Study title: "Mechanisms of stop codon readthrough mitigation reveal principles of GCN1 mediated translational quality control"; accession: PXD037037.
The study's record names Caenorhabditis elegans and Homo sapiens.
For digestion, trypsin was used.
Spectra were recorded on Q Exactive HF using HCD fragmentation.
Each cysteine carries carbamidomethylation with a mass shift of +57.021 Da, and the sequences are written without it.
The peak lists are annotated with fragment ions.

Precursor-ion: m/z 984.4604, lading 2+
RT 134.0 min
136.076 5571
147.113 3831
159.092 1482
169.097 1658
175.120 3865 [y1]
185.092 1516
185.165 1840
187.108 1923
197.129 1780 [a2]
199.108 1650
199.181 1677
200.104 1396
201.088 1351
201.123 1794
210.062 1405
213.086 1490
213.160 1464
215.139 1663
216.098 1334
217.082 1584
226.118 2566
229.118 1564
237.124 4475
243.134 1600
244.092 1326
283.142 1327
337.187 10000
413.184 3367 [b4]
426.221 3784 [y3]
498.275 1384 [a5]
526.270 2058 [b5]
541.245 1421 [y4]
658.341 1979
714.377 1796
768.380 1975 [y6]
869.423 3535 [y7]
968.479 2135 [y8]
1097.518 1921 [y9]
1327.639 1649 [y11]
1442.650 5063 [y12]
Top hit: [Gln->pyro-Glu]-QIGMIDTEEVTNLDHNR 0.99
Modifications: cyclisation to pyroglutamate on the N-terminus; Theoretical neutral mass: 1966.9055 Da; Precursor mass error: +0.4 ppm; Intensity explained: 36%; Bond coverage: 10 of 16; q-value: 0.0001; Taxon: Caenorhabditis elegans; Neutral mass: 1966.906 Da